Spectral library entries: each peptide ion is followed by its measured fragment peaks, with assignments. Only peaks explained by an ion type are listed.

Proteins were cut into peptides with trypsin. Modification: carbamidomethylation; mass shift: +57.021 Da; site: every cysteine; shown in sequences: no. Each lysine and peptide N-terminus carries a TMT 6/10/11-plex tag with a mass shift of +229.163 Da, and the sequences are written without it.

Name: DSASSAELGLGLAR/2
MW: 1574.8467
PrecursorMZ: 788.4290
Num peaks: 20
157.108 9 y1-H2O
158.092 69 y1-NH3
175.118 100 y1
229.128 13 y2-NH3
230.169 60 cleaved tag
246.156 10 y2
345.199 21 b1
399.230 7 y4-NH3
416.263 9 y4
432.227 8 b2
503.261 18 b3
586.369 8 y6
590.293 7 b4
677.328 12 b5
699.443 6 y7
779.421 24 p-H2O 2+
877.400 15 b7
1047.513 6 b9
1073.595 21 y11
1231.663 14 y13
Match probability: 99%

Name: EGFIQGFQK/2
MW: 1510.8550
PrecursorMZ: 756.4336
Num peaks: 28
120.080 10 Imm-F
230.170 100 cleaved tag
242.149 3 internal IQ
359.211 18 b1
376.273 10 y1
388.243 3 a2
416.232 8 b2
466.771 4 y6-NH3 2+
504.334 16 y2
535.306 17 a3
563.300 37 b3
648.392 9 a4
651.397 13 y3
676.387 34 b4
691.399 4 y4-NH3
708.423 27 y4
747.423 13 p-H2O 2+
747.923 28 p-NH3 2+
804.439 37 b5
819.454 4 y5-NH3
836.482 31 y5
861.467 13 b6
949.557 21 y6
980.537 3 a7
1008.523 6 b7
1096.623 3 y7
1136.596 7 b8
1153.650 5 y8
Match probability: 99%

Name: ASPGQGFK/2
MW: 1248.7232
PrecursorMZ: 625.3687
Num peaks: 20
120.079 18 Imm-F
230.169 93 cleaved tag
273.212 24 a1
301.205 16 b1
360.241 32 a2
370.222 10 b2-H2O
376.274 24 y1
388.237 46 b2
523.343 39 y2
580.366 29 y3
616.358 24 p-H2O 2+
642.373 8 a5
670.371 12 b5
708.423 9 y4
727.390 16 b6
765.445 33 y5
862.494 100 y6
874.467 19 b7
949.523 29 y7
950.534 29 y7 13C
Match probability: 99%